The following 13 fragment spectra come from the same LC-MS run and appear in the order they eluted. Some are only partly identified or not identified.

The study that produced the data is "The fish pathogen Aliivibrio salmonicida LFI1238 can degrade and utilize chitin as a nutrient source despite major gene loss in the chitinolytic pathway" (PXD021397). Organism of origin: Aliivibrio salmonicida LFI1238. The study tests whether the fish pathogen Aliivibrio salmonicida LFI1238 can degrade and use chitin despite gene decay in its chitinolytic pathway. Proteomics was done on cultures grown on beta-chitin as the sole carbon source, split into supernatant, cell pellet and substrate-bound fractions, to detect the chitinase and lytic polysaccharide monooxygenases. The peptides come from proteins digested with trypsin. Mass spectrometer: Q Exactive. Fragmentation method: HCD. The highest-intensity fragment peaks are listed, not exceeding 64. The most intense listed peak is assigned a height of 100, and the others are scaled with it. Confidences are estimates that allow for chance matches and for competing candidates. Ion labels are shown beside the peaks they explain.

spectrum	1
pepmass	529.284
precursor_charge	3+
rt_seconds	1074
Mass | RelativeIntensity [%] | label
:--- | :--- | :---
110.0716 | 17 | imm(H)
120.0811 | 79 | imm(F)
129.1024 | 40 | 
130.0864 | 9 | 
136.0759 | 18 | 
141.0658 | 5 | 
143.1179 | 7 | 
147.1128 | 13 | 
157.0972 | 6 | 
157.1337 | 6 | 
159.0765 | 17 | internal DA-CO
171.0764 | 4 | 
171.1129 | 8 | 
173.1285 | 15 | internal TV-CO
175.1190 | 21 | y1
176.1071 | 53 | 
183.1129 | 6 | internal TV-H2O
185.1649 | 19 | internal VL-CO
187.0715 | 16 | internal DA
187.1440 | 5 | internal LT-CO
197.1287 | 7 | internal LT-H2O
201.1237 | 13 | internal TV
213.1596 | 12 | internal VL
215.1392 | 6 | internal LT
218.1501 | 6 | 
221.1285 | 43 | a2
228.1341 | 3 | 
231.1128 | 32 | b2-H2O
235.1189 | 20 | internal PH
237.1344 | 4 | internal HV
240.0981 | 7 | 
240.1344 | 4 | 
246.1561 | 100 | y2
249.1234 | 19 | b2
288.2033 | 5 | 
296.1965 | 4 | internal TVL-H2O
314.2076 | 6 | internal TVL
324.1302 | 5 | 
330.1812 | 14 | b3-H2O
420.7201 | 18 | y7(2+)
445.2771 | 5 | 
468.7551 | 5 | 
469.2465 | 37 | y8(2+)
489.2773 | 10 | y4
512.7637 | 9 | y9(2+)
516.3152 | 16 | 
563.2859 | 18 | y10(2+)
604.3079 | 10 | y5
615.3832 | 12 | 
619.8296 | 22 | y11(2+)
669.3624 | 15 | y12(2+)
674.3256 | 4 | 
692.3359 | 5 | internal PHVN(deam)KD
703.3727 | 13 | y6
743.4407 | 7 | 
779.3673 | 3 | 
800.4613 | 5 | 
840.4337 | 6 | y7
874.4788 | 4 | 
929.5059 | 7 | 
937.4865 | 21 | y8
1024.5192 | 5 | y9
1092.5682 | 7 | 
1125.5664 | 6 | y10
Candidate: FTVLTSPHVN(deam)KDAR
ID confidence: firm, 99%
Alternative assignments: none in contention
Theoretical neutral mass: 1584.8260 Da
From protein: Small ribosomal subunit protein uS10 (rpsJ, B6EPS4)
Taxon: Aliivibrio salmonicida

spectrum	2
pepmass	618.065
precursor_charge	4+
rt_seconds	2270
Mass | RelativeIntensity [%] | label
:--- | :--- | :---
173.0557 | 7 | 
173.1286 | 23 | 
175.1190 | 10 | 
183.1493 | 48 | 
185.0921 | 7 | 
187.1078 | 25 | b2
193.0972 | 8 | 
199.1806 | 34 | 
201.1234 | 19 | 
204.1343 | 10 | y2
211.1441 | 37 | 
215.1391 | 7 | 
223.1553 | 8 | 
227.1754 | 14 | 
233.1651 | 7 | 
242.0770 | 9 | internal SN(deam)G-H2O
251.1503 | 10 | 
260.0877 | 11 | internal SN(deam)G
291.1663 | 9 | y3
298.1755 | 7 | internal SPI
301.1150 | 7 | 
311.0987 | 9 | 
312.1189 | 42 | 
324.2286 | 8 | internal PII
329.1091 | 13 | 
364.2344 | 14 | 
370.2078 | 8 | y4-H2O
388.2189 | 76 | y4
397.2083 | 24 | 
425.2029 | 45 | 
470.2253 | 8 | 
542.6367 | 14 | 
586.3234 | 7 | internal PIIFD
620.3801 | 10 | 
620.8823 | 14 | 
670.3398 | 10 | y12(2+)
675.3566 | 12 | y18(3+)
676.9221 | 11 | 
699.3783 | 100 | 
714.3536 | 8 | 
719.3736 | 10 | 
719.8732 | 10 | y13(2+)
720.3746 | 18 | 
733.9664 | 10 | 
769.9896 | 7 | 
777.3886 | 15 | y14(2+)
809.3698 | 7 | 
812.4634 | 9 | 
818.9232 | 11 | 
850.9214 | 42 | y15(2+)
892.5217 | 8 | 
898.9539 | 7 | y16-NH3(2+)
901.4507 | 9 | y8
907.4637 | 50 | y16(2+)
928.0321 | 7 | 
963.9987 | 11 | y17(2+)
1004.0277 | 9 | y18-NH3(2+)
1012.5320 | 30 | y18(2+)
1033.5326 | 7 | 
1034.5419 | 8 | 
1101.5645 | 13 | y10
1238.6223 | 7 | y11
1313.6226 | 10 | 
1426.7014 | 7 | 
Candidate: VSN(deam)GSPIIFDVTHSLQNRDPSGK
ID confidence: good, 90%
Alternative assignments: none in contention
Theoretical neutral mass: 2468.2296 Da
From protein: 2-dehydro-3-deoxyphosphooctonate aldolase (kdsA, B6EHH9)
Taxon: Aliivibrio salmonicida

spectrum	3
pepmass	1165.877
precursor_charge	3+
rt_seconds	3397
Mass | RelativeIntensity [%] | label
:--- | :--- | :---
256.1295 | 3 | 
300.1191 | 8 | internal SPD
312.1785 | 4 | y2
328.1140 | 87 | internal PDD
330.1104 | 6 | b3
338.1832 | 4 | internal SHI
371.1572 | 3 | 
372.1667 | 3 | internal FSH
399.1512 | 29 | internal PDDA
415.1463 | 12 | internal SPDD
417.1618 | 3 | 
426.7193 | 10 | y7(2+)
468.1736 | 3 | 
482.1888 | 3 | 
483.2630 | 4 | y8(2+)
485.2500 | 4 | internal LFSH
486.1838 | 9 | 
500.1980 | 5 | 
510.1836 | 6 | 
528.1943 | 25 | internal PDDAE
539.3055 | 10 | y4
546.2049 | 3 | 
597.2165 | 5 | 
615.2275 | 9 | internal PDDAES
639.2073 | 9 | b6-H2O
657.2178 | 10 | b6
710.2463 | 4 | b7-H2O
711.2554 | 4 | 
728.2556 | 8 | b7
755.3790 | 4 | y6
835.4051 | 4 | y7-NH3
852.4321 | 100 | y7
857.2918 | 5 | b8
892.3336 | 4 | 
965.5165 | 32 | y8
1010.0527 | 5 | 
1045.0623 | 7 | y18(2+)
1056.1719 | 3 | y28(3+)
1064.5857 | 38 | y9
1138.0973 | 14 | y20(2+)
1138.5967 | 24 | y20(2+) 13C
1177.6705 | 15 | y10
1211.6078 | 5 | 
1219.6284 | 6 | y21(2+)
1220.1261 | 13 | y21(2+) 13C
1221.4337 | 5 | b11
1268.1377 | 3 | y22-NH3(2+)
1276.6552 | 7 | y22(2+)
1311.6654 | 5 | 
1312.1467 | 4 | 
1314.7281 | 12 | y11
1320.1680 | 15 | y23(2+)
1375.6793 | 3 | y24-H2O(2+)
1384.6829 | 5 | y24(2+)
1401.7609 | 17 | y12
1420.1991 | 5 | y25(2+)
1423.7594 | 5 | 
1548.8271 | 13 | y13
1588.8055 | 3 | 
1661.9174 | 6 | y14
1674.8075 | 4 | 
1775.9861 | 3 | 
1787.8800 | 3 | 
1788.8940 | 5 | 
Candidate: C(pyrocam)VSPDDAESNYGEANELLFSHIVIPSENIHR
ID confidence: fair, 70%
Alternative assignments: none in contention

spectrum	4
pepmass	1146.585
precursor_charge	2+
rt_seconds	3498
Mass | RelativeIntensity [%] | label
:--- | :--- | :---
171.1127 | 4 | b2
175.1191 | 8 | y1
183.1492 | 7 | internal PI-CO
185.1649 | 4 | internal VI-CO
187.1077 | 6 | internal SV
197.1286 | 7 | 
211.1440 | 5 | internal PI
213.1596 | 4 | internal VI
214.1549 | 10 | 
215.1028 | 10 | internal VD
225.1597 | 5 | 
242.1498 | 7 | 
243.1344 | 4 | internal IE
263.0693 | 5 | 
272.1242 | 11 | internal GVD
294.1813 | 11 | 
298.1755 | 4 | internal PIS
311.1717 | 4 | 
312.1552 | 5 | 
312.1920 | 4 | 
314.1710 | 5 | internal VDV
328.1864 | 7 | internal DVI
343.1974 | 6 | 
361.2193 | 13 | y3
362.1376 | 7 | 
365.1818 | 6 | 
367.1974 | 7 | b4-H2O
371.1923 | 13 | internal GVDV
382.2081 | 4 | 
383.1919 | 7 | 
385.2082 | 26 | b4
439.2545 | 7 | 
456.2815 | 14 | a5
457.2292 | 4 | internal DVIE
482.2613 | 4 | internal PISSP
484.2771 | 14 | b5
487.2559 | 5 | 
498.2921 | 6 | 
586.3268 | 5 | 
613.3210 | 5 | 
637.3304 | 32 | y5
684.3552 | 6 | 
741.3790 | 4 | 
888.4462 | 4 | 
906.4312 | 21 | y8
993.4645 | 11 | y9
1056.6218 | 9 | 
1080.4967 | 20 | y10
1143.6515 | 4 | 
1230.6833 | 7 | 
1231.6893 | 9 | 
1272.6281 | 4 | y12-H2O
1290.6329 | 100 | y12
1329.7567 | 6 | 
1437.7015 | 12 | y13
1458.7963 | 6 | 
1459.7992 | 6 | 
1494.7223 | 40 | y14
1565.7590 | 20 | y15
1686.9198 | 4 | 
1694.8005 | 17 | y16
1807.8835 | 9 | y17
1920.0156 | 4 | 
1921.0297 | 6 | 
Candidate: LGVDVIEAGFPISSPGDFESVR selected as M+1
ID confidence: firm, 99%
Alternative assignments: none in contention
Theoretical neutral mass: 2290.1481 Da
From protein: 2-isopropylmalate synthase (leuA, B6ELK0)
Taxon: Aliivibrio salmonicida

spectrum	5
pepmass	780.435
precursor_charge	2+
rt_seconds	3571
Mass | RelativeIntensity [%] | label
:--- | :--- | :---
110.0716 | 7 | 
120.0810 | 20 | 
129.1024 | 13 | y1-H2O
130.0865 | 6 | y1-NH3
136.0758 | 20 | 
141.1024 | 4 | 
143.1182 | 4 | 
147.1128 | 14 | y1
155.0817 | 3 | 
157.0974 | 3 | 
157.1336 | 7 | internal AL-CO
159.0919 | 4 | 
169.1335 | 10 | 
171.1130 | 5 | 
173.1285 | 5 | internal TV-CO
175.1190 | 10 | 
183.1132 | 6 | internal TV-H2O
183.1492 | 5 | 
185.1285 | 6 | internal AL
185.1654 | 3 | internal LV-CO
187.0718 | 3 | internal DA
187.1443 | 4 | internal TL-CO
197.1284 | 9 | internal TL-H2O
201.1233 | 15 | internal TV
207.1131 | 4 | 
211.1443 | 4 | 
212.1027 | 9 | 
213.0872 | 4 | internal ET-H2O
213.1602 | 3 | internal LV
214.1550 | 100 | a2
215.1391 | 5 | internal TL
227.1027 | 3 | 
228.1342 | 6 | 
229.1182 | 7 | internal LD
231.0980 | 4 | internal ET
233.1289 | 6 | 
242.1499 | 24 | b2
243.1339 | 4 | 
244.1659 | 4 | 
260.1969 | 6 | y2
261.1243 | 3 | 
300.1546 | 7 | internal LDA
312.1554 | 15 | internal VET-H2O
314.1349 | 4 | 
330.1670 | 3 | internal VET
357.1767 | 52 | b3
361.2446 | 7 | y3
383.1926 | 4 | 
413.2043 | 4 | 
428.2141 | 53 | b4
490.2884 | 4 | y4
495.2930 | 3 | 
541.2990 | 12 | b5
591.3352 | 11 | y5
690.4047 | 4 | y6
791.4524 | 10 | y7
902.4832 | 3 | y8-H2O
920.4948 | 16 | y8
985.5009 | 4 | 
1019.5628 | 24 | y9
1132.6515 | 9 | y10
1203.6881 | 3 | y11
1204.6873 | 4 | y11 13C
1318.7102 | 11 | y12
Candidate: (cam)-ALDALVETVTETLK
ID confidence: fair, 75%
Alternative assignments: none in contention

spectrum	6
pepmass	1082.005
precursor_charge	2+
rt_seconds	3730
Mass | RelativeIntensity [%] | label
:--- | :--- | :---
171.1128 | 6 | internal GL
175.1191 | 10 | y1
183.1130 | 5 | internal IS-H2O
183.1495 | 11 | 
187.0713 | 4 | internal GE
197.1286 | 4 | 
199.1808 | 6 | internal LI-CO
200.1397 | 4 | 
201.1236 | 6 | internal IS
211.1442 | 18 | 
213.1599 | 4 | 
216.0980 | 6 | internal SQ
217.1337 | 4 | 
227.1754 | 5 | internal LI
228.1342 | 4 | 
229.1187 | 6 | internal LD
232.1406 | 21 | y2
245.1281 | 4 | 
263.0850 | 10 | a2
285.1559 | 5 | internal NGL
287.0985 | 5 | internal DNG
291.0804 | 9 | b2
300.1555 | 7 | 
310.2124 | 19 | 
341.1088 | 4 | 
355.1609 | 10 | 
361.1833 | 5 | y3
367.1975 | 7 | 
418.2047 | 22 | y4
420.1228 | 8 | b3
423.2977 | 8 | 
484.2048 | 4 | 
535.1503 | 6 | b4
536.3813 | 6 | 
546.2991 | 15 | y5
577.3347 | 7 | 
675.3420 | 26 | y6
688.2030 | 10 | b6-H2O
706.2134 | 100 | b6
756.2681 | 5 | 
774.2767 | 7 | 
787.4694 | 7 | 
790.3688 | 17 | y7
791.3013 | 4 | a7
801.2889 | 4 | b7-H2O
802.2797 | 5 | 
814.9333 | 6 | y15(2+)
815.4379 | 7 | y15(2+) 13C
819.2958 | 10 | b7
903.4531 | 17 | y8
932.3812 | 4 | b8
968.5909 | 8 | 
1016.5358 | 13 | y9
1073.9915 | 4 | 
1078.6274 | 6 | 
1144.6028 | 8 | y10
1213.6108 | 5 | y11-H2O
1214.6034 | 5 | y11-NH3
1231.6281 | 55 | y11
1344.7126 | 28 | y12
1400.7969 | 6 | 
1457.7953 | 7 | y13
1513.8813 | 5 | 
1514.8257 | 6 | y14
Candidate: C(pyrocam)FEDNGLISQLLDEKGEGR
ID confidence: fair, 75%
Alternative assignments: none in contention

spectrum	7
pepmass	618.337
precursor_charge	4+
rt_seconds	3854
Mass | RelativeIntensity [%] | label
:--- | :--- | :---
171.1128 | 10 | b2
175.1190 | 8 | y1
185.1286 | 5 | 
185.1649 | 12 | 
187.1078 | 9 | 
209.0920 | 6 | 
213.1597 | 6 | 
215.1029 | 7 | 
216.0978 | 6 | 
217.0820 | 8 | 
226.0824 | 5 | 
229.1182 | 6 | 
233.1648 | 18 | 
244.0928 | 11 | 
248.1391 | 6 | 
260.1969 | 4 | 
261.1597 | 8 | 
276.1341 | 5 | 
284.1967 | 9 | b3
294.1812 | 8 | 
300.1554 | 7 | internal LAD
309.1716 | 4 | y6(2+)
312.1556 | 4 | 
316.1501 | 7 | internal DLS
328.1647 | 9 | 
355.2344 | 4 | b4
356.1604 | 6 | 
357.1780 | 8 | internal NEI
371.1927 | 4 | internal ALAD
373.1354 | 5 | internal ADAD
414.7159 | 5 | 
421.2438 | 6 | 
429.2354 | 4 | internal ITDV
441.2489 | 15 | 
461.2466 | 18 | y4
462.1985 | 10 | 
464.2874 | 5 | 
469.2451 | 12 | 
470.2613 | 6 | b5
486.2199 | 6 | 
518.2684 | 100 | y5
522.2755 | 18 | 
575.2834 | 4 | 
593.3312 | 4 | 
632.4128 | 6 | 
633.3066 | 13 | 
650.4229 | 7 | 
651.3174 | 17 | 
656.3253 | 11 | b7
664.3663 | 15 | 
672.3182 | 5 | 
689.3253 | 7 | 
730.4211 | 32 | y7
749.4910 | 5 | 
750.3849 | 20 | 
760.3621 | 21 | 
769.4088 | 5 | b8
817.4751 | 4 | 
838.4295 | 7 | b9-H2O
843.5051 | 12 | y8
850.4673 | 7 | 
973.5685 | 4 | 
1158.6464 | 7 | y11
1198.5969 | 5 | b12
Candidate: VALADADLSVNEITDVILVGGQTR selected as M+1
ID confidence: firm, 99%
Alternative assignments: none in contention
Theoretical neutral mass: 2468.3122 Da
From protein: Chaperone protein DnaK (dnaK, B6EKA1)
Taxon: Aliivibrio salmonicida

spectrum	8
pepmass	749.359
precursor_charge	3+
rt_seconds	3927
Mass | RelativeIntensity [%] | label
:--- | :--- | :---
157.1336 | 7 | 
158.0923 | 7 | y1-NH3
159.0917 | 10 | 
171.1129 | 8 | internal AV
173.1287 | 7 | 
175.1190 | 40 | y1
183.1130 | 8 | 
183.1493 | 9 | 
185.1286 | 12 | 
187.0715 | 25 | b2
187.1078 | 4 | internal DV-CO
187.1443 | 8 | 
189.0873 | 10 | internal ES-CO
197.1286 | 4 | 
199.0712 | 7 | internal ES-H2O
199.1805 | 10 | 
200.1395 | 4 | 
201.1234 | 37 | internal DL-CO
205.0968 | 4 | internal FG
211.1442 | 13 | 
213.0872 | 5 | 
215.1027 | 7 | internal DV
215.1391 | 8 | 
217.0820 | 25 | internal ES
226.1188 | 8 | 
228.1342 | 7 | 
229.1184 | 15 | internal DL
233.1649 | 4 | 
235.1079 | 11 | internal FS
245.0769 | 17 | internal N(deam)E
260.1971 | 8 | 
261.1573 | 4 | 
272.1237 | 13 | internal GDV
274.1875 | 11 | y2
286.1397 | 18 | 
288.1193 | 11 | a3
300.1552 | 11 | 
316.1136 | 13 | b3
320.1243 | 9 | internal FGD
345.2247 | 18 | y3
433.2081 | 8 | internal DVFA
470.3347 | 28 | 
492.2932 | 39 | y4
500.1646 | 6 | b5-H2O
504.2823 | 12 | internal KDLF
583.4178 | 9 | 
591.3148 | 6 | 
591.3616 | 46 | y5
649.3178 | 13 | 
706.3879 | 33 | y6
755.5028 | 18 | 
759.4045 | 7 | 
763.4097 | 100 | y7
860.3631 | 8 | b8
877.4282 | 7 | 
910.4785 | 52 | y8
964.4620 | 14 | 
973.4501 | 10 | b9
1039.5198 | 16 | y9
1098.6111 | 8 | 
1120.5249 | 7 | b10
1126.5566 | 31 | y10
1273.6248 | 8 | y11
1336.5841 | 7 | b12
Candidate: AN(deam)ESDVKDLFSEFGDVFAVR
ID confidence: firm, 98%
Alternative assignments: none in contention
Theoretical neutral mass: 2245.0539 Da
From protein: RNA binding protein (VSAL_I2883, B6ENT0)
Taxon: Aliivibrio salmonicida

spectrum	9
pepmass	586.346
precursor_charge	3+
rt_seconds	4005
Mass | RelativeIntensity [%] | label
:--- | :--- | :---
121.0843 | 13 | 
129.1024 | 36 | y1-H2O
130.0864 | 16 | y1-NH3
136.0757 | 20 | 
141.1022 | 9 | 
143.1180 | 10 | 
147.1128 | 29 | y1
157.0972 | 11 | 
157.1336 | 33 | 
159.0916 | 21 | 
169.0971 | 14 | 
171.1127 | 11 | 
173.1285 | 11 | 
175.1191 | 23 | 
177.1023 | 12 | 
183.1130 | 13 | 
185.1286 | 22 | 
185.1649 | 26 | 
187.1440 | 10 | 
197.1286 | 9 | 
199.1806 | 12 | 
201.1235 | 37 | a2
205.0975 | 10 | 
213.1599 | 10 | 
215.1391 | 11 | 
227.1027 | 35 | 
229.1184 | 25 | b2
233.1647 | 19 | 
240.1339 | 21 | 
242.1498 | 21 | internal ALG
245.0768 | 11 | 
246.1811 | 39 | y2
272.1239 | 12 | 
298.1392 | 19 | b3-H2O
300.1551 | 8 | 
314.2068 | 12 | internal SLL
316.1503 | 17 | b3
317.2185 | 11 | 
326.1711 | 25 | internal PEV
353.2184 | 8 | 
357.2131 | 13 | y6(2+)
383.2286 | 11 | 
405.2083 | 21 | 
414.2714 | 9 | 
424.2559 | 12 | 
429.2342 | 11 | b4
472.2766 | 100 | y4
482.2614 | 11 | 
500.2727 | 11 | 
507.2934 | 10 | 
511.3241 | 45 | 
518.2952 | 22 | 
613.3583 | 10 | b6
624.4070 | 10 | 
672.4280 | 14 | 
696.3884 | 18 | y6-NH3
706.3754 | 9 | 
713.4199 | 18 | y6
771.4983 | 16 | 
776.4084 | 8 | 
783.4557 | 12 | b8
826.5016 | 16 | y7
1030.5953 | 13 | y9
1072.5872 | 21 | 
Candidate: IDSLLALGFIQLPEVK selected as M+1
ID confidence: firm, 98%
Alternative assignments: none in contention
Theoretical neutral mass: 1755.0182 Da
From protein: Iron-siderophore ABC transporter, periplasmic binding protein (VSAL_I0138, B6EP96)
Taxon: Aliivibrio salmonicida

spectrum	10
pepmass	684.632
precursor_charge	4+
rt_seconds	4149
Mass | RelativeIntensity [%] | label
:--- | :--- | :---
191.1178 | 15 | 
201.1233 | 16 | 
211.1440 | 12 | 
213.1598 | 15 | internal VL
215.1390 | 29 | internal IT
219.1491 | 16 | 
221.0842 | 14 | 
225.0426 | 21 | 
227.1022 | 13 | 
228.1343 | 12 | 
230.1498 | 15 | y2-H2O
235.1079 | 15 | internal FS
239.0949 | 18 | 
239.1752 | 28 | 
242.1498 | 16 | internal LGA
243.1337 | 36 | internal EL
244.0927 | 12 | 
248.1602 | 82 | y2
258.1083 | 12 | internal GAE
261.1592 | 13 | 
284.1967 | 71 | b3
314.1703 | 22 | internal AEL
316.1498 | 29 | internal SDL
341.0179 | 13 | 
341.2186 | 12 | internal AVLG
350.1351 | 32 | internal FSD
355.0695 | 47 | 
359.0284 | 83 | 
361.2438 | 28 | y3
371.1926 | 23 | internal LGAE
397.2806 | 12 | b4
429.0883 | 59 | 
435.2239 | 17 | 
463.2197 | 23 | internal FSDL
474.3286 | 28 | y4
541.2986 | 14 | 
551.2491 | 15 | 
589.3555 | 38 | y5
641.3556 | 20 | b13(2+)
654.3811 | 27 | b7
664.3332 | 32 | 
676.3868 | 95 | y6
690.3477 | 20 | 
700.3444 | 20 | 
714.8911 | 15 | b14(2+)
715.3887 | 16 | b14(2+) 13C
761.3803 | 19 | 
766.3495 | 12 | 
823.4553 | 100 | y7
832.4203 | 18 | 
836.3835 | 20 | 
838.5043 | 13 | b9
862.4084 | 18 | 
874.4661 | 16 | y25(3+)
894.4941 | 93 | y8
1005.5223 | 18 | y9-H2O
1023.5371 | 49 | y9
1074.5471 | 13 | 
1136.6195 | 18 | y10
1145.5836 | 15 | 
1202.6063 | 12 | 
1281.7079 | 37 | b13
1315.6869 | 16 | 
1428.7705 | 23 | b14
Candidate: LAVLGAELAADKEFVALEAFSDLITK selected as M+1
ID confidence: firm, 99%
Alternative assignments: none in contention
Theoretical neutral mass: 2733.4840 Da
From protein: ATP-dependent RNA helicase DeaD (deaD, B6ER63)
Taxon: Aliivibrio salmonicida

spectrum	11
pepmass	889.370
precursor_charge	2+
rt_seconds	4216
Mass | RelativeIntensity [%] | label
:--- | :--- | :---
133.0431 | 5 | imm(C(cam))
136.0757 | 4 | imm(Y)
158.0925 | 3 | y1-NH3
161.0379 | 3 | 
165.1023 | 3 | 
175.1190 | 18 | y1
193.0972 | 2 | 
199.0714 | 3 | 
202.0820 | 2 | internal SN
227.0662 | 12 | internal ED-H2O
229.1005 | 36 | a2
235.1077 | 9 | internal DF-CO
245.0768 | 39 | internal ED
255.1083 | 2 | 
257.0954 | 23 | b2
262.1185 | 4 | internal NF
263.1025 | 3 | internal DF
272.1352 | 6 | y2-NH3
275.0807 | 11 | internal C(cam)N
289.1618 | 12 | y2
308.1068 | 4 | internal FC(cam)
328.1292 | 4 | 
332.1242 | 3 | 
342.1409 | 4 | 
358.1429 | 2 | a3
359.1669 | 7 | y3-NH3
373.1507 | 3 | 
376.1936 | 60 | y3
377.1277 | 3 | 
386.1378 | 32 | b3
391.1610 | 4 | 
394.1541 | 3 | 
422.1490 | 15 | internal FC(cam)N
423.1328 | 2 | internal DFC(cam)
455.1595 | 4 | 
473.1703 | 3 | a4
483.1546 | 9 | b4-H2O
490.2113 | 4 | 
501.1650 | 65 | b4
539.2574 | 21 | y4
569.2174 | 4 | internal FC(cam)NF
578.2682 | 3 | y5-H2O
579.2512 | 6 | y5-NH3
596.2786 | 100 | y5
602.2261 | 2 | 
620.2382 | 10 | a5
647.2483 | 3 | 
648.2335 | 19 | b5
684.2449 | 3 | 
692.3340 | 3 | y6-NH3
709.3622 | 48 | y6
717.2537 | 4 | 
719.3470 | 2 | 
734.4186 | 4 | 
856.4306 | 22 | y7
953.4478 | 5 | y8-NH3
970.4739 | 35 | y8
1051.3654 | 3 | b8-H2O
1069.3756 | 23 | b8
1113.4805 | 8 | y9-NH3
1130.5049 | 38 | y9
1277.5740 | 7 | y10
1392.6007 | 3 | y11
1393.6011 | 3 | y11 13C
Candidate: C(pyrocam)IEDFC(cam)NFLGYSNR
ID confidence: fair, 75%
Alternative assignments: none in contention

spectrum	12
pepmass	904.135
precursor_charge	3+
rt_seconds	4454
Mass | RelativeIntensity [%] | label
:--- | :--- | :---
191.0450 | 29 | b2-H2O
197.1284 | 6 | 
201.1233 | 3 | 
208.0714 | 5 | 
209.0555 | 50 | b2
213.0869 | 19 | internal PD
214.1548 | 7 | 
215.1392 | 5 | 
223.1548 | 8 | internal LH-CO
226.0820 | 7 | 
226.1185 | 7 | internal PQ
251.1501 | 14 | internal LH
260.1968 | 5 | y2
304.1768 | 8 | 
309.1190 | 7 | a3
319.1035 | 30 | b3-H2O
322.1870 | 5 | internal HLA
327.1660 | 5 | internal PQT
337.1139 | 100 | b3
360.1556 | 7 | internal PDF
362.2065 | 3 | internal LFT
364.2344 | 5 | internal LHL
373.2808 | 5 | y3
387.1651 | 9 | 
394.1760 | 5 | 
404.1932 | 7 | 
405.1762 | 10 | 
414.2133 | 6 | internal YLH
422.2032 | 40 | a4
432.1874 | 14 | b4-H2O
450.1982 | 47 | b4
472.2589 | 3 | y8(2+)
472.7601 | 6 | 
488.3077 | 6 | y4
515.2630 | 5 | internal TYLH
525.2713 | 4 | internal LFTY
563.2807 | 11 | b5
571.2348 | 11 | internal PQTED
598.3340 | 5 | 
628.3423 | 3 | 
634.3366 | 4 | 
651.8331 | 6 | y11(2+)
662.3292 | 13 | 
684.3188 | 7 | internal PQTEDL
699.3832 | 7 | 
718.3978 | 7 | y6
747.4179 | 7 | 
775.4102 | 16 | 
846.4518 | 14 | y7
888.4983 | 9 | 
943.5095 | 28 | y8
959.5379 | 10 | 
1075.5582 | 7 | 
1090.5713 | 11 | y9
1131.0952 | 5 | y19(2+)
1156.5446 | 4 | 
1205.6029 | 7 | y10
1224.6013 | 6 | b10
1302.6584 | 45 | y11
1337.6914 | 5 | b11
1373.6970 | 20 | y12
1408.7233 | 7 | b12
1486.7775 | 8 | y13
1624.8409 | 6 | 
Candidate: EGQILFTYLHLAPDFPQTEDLIK, carrying a sodium ion in place of a proton (+21.982 Da) at an undetermined site
ID confidence: good, 90%
Alternative assignments: none in contention
From protein: Alanine dehydrogenase (aladh, B6ENN0)
Taxon: Aliivibrio salmonicida

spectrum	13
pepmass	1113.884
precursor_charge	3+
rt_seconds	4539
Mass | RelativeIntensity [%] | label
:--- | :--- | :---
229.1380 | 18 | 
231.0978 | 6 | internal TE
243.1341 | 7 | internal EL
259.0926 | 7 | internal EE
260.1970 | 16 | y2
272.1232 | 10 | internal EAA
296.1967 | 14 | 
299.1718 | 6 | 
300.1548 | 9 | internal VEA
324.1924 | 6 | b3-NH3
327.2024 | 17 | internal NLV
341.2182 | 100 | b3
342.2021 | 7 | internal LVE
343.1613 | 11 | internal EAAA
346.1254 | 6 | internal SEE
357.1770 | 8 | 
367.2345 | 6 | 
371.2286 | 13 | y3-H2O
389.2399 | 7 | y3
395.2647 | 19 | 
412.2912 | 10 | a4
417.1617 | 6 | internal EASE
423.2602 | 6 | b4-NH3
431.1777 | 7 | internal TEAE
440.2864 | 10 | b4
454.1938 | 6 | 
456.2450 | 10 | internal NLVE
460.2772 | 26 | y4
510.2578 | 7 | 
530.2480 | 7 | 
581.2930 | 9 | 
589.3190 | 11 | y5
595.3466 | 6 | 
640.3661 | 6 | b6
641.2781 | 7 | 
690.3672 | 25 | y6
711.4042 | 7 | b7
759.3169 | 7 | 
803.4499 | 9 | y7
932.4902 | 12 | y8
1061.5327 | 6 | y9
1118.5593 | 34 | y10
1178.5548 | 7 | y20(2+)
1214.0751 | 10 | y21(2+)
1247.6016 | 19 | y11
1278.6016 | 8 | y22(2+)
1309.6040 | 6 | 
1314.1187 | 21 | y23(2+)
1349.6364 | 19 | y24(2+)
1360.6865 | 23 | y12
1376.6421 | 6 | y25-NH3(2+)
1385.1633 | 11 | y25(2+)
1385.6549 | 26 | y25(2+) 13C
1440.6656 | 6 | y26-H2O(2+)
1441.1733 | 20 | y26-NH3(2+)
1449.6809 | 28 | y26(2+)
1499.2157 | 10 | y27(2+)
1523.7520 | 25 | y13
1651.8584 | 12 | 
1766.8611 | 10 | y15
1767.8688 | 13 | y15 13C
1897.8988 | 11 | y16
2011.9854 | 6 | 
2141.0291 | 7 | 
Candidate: LNLVEAAAEASEELMDKYLEGEELTEAEIK selected as M+2
ID confidence: firm, 99%
Alternative assignments: none in contention
Theoretical neutral mass: 3336.6170 Da
From protein: Elongation factor G (fusA, B6EPR7)
Taxon: Aliivibrio salmonicida